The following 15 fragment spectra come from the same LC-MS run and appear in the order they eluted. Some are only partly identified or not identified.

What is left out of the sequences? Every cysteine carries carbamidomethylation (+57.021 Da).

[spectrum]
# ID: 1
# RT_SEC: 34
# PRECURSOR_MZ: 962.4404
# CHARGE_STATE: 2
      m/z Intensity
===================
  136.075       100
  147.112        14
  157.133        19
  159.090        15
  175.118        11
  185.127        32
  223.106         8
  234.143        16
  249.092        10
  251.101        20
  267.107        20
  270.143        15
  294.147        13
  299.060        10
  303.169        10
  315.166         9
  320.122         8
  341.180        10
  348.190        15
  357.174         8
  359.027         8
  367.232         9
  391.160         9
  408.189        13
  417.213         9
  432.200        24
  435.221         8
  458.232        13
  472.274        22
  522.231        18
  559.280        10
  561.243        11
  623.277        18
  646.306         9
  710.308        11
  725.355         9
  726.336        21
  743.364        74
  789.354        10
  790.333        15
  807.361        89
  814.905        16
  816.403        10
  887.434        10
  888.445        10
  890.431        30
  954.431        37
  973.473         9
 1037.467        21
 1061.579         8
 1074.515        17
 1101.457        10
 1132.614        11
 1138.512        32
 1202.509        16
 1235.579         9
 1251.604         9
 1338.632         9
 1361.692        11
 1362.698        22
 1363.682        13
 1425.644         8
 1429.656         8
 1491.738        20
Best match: LAYSSSLTM(+15.99)FPSTNNM(+15.99)K
Match probability: 90%
Close rivals: none close
Explained intensity: 61%
Bond coverage: 13 of 16
Neutral mass: 1922.866 Da
Order not fixed by the main ion series: L1-A2, S5-L7
Fragment matches: {"Y immonium": 136.075, "y1": 147.112, "a2": 157.133, "b2": 185.127, "int(YS-CO)": 223.106, "int(YS)": 251.101, "y2": 294.147, "b3": 348.190, "y3-NH3": 391.160, "y3": 408.189, "b4-H2O": 417.213, "b4": 435.221, "y4-CH4SO": 458.232, "y4": 522.231, "y5-CH4SO": 559.280, "y5": 623.277, "y6": 710.308, "y7-CH4SO": 743.364, "y7-H2O": 789.354, "y7-NH3": 790.333, "y7": 807.361, "y8-CH4SO": 890.431, "y8": 954.431, "y9-CH4SO": 1037.467, "y9": 1101.457, "y10-CH4SO": 1138.512, "y10": 1202.509, "y11-CH4SO": 1251.604, "y12-CH4SO": 1338.632}

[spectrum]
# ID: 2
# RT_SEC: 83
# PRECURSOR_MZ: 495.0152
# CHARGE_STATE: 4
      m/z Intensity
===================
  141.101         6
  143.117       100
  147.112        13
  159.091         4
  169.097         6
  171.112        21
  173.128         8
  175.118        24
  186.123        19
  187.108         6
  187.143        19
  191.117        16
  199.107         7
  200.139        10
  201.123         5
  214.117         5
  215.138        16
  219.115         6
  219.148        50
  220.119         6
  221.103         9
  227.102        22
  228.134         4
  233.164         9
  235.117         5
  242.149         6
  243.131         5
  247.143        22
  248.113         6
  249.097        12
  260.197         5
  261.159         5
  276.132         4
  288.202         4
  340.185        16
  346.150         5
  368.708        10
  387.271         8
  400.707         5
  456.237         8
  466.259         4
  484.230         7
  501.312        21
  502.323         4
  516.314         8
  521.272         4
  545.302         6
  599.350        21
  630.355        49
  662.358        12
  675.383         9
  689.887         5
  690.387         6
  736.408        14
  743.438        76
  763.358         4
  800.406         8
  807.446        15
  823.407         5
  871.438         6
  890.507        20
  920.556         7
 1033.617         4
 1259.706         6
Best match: GIAFQHPEIIAHM(+15.99)ELVR
Match probability: 99%
Close rivals: none close
Explained intensity: 41%
Bond coverage: 8 of 16
Neutral mass: 1976.032 Da
Order not fixed by the main ion series: G1-I2, F4-H6, P7-I10, H12-M13, L15-V16
Fragment matches: {"a2": 143.117, "b2": 171.112, "y1": 175.118, "b3": 242.149, "int(PEI)": 340.185, "y6-CH4SO²⁺": 368.708, "y3": 387.271, "y6²⁺": 400.707, "int(AFQH)": 484.230, "y4": 516.314, "y5-CH4SO": 599.350, "y11-CH4SO²⁺": 630.355, "y11²⁺": 662.358, "y6-CH4SO": 736.408, "y6": 800.406, "y7-CH4SO": 807.446, "y7": 871.438, "y9-CH4SO": 1033.617, "y11-CH4SO": 1259.706}

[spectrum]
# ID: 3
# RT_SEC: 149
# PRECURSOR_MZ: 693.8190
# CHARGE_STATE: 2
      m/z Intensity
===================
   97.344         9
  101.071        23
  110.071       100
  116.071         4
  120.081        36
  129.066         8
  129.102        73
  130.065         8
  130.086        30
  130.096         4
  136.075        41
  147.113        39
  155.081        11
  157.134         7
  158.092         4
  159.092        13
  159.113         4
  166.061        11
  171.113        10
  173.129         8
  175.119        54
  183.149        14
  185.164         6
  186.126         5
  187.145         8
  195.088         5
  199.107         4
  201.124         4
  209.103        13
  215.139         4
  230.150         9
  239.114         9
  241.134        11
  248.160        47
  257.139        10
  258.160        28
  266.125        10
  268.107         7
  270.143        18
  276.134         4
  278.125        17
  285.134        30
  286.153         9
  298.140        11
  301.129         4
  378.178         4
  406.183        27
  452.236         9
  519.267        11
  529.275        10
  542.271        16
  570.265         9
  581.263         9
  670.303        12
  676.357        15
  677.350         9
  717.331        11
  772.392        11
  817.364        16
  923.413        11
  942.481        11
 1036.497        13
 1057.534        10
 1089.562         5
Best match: LGDFHFSGYDTK
Match probability: 90%
Close rivals: none close
Explained intensity: 45%
Bond coverage: 5 of 11
Neutral mass: 1385.623 Da
Order not fixed by the main ion series: L1-G2, D3-H5, S7-D10
Fragment matches: {"H immonium": 110.071, "F immonium": 120.081, "y1-H2O": 129.102, "y1-NH3": 130.086, "Y immonium": 136.075, "y1": 147.113, "b2": 171.113, "y2-H2O": 230.150, "y2": 248.160, "a5": 542.271, "b5": 570.265, "y6": 670.303, "b6": 717.331, "y7": 817.364}

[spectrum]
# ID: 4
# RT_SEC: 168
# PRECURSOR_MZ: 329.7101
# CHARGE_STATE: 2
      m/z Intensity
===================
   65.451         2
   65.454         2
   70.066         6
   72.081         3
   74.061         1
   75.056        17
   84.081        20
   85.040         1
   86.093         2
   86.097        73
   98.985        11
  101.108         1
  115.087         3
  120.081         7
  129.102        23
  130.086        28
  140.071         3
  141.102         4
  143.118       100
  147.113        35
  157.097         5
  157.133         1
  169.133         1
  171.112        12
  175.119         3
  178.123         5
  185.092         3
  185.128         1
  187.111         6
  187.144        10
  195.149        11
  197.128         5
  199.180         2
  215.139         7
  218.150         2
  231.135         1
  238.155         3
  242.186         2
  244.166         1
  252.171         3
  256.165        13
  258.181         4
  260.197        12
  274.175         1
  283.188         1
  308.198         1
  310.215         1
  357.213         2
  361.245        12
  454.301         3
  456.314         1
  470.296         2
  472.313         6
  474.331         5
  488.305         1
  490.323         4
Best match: VSLLGGL
Match probability: 75%
Close rivals: none close
Neutral mass: 657.406 Da
Fragment matches: {"V immonium": 72.081, "L/I immonium": 86.097, "y2-H2O": 171.112, "b2": 187.111, "b5": 470.296, "y5": 472.313}

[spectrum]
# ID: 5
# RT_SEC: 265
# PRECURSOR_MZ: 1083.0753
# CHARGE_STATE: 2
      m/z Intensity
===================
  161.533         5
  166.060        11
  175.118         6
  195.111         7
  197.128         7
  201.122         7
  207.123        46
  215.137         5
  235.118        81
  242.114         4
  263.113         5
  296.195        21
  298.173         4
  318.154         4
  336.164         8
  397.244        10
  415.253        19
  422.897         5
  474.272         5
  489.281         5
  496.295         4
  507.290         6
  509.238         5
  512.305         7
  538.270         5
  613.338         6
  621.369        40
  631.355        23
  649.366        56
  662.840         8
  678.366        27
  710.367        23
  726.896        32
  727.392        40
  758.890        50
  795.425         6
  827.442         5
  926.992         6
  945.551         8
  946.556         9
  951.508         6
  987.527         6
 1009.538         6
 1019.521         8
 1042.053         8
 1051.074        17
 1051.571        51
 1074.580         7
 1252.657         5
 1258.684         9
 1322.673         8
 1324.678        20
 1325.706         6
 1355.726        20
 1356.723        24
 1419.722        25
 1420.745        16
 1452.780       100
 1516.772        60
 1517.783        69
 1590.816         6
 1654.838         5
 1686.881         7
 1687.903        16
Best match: LTVTPHPPPTDTTLRPM(+15.99)FK
Match probability: 90%
Close rivals: none close
Explained intensity: 65%
Bond coverage: 8 of 18
Neutral mass: 2164.136 Da
Order not fixed by the main ion series: L1-T2, V3-T4, P9-D11, T12-R15, P16-K19
Fragment matches: {"b2-H2O": 197.128, "b2": 215.137, "b3-H2O": 296.195, "int(VTP)": 298.173, "int(TPH-H2O)": 318.154, "int(TPH)": 336.164, "b4-H2O": 397.244, "b4": 415.253, "b5": 512.305, "y4": 538.270, "a6": 621.369, "b6-H2O": 631.355, "b6": 649.366, "y12-CH4SO²⁺": 678.366, "y12²⁺": 710.367, "y13-CH4SO²⁺": 726.896, "b14-H2O²⁺": 727.392, "y13²⁺": 758.890, "y8-CH4SO": 945.551, "y8-CH4SO+i": 946.556, "y8": 1009.538, "parent-CH4SO²⁺": 1051.074, "y11": 1322.673, "y12-CH4SO": 1355.726, "y12-CH4SO+i": 1356.723, "y12": 1419.722, "y13-CH4SO": 1452.780, "y13": 1516.772, "y13+i": 1517.783, "y15-CH4SO": 1686.881}

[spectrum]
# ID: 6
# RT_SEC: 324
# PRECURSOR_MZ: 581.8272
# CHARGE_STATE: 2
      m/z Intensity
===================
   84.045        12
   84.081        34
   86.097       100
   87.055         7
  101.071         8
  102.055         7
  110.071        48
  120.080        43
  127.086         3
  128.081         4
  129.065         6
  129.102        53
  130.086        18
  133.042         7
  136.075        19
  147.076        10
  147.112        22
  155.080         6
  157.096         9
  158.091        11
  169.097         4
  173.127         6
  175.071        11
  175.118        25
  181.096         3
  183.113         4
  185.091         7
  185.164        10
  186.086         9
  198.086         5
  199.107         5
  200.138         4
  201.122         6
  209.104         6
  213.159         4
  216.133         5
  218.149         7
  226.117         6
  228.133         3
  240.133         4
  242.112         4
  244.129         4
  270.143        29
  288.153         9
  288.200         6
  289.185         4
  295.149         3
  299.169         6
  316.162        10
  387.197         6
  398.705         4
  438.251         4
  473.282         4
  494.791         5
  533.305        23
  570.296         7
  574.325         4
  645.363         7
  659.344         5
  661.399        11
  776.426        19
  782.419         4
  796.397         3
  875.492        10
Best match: SSLVDKPFAAK
Match probability: 99%
Close rivals: none close
Explained intensity: 61%
Bond coverage: 8 of 10
Neutral mass: 1161.640 Da
Order not fixed by the main ion series: P7-F8
Fragment matches: {"K-NH3 immonium": 84.081, "L/I immonium": 86.097, "F immonium": 120.080, "y1-H2O": 129.102, "y1-NH3": 130.086, "a2": 147.076, "y1": 147.112, "b2": 175.071, "int(LV-CO)": 185.164, "y2-H2O": 200.138, "y2-NH3": 201.122, "int(LV)": 213.159, "int(DK-CO)": 216.133, "y2": 218.149, "int(DK)": 244.129, "b3-H2O": 270.143, "b3": 288.153, "y3": 289.185, "int(PFA)": 316.162, "int(PFAA)": 387.197, "y8²⁺": 438.251, "y9²⁺": 494.791, "y5": 533.305, "y6": 661.399, "y7": 776.426, "y8": 875.492}

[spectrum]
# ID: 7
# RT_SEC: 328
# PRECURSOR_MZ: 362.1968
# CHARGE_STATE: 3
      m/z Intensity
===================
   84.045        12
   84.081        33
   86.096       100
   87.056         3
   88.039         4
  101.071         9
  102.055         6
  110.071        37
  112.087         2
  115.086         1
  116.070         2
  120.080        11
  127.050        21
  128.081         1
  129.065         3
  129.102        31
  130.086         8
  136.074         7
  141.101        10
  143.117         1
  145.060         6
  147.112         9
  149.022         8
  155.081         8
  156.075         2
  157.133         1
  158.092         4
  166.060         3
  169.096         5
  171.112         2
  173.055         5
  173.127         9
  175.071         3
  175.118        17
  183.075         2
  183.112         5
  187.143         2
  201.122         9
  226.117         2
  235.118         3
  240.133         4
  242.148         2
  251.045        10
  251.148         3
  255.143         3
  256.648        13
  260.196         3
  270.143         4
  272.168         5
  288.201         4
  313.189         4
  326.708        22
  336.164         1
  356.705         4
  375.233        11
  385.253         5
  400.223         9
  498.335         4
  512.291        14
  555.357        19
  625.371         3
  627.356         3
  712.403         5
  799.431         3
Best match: GDLSSLHSLR
Match probability: 99%
Close rivals: none close
Explained intensity: 49%
Bond coverage: 8 of 9
Neutral mass: 1083.569 Da
Order not fixed by the main ion series: G1-D2
Fragment matches: {"L/I immonium": 86.096, "D immonium": 88.039, "H immonium": 110.071, "R-NH3 immonium": 112.087, "a2": 145.060, "y1-NH3": 158.092, "b2": 173.055, "int(LS-CO)": 173.127, "int(SS)": 175.071, "y1": 175.118, "int(LS-H2O)": 183.112, "int(LS)": 201.122, "int(LH)": 251.148, "y4²⁺": 256.648, "y2": 288.201, "y5²⁺": 313.189, "y6²⁺": 356.705, "y3": 375.233, "y7²⁺": 400.223, "y4": 512.291, "y5": 625.371, "y6": 712.403, "y7": 799.431}

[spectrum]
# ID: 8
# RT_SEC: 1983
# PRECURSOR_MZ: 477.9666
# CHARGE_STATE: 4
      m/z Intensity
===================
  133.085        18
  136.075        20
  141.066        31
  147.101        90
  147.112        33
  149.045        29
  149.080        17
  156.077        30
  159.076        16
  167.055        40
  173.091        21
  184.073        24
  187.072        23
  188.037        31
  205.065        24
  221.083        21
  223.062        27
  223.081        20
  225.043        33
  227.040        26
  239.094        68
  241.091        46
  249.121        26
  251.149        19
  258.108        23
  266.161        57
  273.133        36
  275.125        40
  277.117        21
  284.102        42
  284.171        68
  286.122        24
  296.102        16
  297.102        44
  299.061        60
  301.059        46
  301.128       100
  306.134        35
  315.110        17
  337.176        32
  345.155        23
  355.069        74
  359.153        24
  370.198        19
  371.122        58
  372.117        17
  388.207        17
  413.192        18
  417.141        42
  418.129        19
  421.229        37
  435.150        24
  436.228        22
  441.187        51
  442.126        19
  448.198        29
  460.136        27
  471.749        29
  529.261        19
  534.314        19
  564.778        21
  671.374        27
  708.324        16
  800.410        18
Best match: GM(+15.99)YHFEADAAEHLHHK
Match probability: 99%
Close rivals: none close
Explained intensity: 23%
Bond coverage: 11 of 15
Neutral mass: 1907.837 Da
Order not fixed by the main ion series: G1-M2, Y3-E6
Fragment matches: {"Y immonium": 136.075, "b2-CH4SO": 141.066, "y1": 147.112, "b2": 205.065, "y2-H2O": 266.161, "y2": 284.171, "y3": 421.229, "y7²⁺": 436.228, "b4-CH4SO": 441.187, "y8²⁺": 471.749, "y9²⁺": 529.261, "y4": 534.314, "y10²⁺": 564.778, "y5": 671.374, "y6": 800.410}

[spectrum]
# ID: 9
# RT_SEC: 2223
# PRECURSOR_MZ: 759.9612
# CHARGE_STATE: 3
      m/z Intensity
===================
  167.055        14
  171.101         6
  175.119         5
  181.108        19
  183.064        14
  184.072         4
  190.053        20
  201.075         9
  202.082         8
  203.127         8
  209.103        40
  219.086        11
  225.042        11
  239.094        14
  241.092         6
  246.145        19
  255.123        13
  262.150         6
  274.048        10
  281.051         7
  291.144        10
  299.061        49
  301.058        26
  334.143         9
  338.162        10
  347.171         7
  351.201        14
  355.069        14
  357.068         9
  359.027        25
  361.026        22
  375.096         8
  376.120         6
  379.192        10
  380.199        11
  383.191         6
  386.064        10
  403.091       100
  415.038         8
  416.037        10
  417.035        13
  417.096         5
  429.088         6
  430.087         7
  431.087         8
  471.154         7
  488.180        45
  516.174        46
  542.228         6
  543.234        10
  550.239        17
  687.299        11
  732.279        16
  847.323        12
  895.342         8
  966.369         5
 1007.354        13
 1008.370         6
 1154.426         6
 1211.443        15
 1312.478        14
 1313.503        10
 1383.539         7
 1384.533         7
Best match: HAFCTDYATGFCCHCQSR
Match probability: 99%
Close rivals: none close
Explained intensity: 23%
Bond coverage: 12 of 17
Neutral mass: 2276.862 Da
Order not fixed by the main ion series: H1-A2, F3-D6, C15-Q16
Fragment matches: {"y1": 175.119, "a2": 181.108, "b2": 209.103, "y2": 262.150, "b3-H2O": 338.162, "y4": 550.239, "y5": 687.299, "b6": 732.279, "y6": 847.323, "b7": 895.342, "b8": 966.369, "y7": 1007.354, "y8": 1154.426, "y9": 1211.443, "y10": 1312.478, "y11": 1383.539, "y11+i": 1384.533}

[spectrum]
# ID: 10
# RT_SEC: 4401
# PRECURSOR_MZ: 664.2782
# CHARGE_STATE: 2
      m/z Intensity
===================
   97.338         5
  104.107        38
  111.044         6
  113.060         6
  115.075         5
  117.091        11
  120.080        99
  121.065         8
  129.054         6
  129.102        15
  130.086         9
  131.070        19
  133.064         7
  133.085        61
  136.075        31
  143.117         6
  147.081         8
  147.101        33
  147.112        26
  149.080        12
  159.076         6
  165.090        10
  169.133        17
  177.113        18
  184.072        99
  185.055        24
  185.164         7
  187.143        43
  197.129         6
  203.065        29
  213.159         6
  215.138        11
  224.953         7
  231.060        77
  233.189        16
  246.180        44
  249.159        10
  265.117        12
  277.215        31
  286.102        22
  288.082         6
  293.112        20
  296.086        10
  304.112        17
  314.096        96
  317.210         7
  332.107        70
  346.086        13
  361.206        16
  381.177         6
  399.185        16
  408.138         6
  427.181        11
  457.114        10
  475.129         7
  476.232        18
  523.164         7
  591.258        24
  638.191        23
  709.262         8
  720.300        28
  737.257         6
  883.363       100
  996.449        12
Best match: DDTIYEDDDVK
Match probability: 99%
Close rivals: none close
Explained intensity: 52%
Bond coverage: 9 of 10
Neutral mass: 1326.542 Da
Order not fixed by the main ion series: none
Fragment matches: {"y1-H2O": 129.102, "y1-NH3": 130.086, "Y immonium": 136.075, "y1": 147.112, "int(TI-CO)": 187.143, "int(TI-H2O)": 197.129, "a2": 203.065, "int(TI)": 215.138, "b2": 231.060, "y2": 246.180, "int(YE-CO)": 265.117, "int(YE)": 293.112, "a3": 304.112, "b3-H2O": 314.096, "b3": 332.107, "int(DDD)": 346.086, "y3": 361.206, "int(YED)": 408.138, "b4-H2O": 427.181, "int(EDDD)": 475.129, "y4": 476.232, "int(YEDD)": 523.164, "y5": 591.258, "y6": 720.300, "y7": 883.363, "y8": 996.449}

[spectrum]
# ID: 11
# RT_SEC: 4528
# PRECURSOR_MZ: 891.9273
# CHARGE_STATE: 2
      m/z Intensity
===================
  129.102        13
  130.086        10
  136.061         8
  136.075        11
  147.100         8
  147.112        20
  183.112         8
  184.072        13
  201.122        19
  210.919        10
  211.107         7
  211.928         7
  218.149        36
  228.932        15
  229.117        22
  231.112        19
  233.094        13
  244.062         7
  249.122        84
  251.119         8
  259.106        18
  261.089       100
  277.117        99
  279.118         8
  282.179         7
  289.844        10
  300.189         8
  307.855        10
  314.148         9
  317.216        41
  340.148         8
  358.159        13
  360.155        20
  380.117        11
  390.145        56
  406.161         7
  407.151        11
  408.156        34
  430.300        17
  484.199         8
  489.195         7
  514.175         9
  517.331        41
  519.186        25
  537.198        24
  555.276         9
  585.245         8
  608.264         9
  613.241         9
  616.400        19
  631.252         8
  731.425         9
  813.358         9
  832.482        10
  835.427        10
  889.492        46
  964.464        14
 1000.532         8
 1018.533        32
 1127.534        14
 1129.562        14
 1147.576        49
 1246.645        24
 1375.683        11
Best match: EFMEVEEGTDVSIVAK
Match probability: 99%
Close rivals: none close
Explained intensity: 76%
Bond coverage: 13 of 15
Neutral mass: 1781.840 Da
Order not fixed by the main ion series: E1-F2, G8-T9
Fragment matches: {"y1-H2O": 129.102, "y1-NH3": 130.086, "y1": 147.112, "y2-NH3": 201.122, "int(EV-H2O)": 211.107, "y2": 218.149, "int(EV)": 229.117, "int(ME-CO)": 233.094, "a2": 249.122, "b2-H2O": 259.106, "int(ME)": 261.089, "b2": 277.117, "y3-NH3": 300.189, "y3": 317.216, "int(EVE-H2O)": 340.148, "int(EVE)": 358.159, "int(MEV)": 360.155, "b3-H2O": 390.145, "b3": 408.156, "y4": 430.300, "int(MEVE)": 489.195, "y5": 517.331, "b4-H2O": 519.186, "b4": 537.198, "y6": 616.400, "y7": 731.425, "y9": 889.492, "y10-H2O": 1000.532, "y10": 1018.533, "y11-H2O": 1129.562, "y11": 1147.576, "y12": 1246.645, "y13": 1375.683}

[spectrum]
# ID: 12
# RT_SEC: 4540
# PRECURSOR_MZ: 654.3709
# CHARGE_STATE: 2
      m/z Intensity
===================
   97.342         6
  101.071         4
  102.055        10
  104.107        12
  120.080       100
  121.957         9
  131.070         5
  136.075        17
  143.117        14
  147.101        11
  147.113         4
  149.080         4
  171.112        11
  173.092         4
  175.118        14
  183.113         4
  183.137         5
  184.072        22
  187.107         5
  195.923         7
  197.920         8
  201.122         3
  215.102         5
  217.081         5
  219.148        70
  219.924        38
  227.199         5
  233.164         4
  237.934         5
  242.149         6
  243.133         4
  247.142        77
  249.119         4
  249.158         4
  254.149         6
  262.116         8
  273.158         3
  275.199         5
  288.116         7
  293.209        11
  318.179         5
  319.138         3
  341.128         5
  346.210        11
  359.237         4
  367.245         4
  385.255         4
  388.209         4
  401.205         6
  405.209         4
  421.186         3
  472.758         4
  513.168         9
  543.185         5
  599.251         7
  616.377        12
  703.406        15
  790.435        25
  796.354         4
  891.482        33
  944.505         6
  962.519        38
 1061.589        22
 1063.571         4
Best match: VFVATSSGSIAIR
Match probability: 99%
Close rivals: none close
Explained intensity: 60%
Bond coverage: 8 of 12
Neutral mass: 1306.727 Da
Order not fixed by the main ion series: V1-F2, G8-I10, A11-I12
Fragment matches: {"F immonium": 120.080, "int(VA-CO)": 143.117, "int(VA)": 171.112, "int(AT)": 173.092, "y1": 175.118, "int(SI-H2O)": 183.113, "int(SI)": 201.122, "a2": 219.148, "b2": 247.142, "int(FVA)": 318.179, "b3": 346.210, "y3": 359.237, "y10-H2O²⁺": 472.758, "y6": 616.377, "y7": 703.406, "y8": 790.435, "y9": 891.482, "y10-H2O": 944.505, "y10": 962.519, "y11": 1061.589}

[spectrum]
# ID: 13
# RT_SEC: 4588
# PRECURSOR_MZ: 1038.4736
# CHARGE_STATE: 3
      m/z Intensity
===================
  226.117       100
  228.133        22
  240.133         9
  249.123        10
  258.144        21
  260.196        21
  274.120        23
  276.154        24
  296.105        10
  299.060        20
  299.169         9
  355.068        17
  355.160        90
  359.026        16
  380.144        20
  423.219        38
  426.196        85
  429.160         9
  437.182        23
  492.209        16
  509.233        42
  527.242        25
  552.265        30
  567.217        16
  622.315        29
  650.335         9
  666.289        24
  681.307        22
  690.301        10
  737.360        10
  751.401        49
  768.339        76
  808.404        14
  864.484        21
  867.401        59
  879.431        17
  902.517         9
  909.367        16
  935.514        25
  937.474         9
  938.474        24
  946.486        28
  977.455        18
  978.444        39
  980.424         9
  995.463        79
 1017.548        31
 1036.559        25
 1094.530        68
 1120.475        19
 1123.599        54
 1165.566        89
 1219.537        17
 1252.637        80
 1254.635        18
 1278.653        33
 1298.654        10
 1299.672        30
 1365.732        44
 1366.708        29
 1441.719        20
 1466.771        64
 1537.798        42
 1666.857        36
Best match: FTCSAVNEAGTVSTSCYLAVQVSEEFEK
Match probability: 99%
Close rivals: none close
Explained intensity: 37%
Bond coverage: 15 of 27
Neutral mass: 3112.399 Da
Order not fixed by the main ion series: F1-T2, C3-A5, N7-E8, A9-C16, E27-K28
Fragment matches: {"b2": 249.123, "y2-H2O": 258.144, "y2": 276.154, "int(AVQ)": 299.169, "y3": 423.219, "int(CYL)": 437.182, "y4": 552.265, "b5": 567.217, "b6": 666.289, "y5": 681.307, "y6": 768.339, "y7": 867.401, "b8": 909.367, "y8-H2O": 977.455, "y8-NH3": 978.444, "y8": 995.463, "y9": 1094.530, "b11-H2O": 1120.475, "y10": 1165.566, "b12-H2O": 1219.537, "y11": 1278.653, "y12": 1441.719}

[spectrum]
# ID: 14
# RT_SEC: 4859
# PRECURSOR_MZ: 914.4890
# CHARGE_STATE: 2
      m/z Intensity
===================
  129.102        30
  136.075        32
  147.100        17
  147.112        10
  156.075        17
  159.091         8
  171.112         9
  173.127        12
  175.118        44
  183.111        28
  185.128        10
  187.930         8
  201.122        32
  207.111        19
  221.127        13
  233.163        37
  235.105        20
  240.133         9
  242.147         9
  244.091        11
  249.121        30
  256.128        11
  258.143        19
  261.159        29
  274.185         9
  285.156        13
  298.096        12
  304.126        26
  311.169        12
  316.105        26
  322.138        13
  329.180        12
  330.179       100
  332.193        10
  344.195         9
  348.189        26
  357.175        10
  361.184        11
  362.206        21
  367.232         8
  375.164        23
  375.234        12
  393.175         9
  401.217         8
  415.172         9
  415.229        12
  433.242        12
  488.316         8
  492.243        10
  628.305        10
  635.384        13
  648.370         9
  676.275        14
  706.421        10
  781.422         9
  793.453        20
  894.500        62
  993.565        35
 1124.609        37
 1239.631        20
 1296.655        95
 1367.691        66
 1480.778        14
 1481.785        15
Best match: VTFLAGDMVTSAFLTVR
Match probability: 99%
Close rivals: none close
Explained intensity: 65%
Bond coverage: 15 of 16
Neutral mass: 1826.963 Da
Order not fixed by the main ion series: V1-T2
Fragment matches: {"a2": 173.127, "y1": 175.118, "b2-H2O": 183.111, "int(LA)": 185.128, "b2": 201.122, "int(TF-CO)": 221.127, "int(FL-CO)": 233.163, "int(LAG)": 242.147, "int(AGD)": 244.091, "int(TF)": 249.121, "int(FL)": 261.159, "y2": 274.185, "b3-H2O": 330.179, "int(FLA)": 332.193, "int(TFL-H2O)": 344.195, "b3": 348.189, "int(LAGD)": 357.175, "int(TFL)": 362.206, "y3": 375.234, "int(TFLA)": 433.242, "y4": 488.316, "y5": 635.384, "y6": 706.421, "y7": 793.453, "y8": 894.500, "y9": 993.565, "y10": 1124.609, "y11": 1239.631, "y12": 1296.655, "y13": 1367.691, "y14": 1480.778, "y14+i": 1481.785}

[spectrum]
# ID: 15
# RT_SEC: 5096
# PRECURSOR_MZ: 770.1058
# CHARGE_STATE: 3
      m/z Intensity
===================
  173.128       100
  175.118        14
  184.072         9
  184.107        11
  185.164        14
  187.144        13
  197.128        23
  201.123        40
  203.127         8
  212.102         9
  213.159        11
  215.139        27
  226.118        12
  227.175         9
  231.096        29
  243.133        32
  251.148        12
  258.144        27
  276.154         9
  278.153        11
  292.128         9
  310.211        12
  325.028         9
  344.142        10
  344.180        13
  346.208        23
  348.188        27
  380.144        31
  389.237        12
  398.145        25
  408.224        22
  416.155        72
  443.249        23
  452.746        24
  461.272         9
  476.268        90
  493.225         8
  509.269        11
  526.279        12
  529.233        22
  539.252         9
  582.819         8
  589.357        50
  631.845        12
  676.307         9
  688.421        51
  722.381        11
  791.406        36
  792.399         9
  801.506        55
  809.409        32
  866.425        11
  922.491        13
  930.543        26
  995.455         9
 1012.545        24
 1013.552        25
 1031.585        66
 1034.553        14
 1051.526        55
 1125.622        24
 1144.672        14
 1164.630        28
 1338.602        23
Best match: NPPVNSLSLELLTELVISLEK
Match probability: 99%
Close rivals: none close
Explained intensity: 65%
Bond coverage: 15 of 20
Neutral mass: 2307.296 Da
Order not fixed by the main ion series: N1-P2, P3-V4, N5-L7, E20-K21
Fragment matches: {"int(SL-CO)": 173.128, "a2": 184.107, "int(LV-CO)": 185.164, "int(LT-CO)": 187.144, "int(PV)": 197.128, "int(SL)": 201.123, "b2": 212.102, "int(LV)": 213.159, "int(LT)": 215.139, "int(LL)": 227.175, "int(TE)": 231.096, "int(LE)": 243.133, "y2-H2O": 258.144, "y2": 276.154, "b3-NH3": 292.128, "int(LTE)": 344.180, "y3": 389.237, "b4": 408.224, "int(LSLE)": 443.249, "y4": 476.268, "y5": 589.357, "y6": 688.421, "b7": 722.381, "b8-H2O": 791.406, "b8-NH3": 792.399, "y7": 801.506, "b8": 809.409, "b9": 922.491, "y8": 930.543, "y9": 1031.585, "b10": 1051.526, "y10": 1144.672, "b11": 1164.630}

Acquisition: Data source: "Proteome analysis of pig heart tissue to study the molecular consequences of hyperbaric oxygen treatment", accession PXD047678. The biological source of the sample is Sus scrofa domesticus. Digestion: trypsin. Fragmentation by HCD; spectra measured on Q Exactive.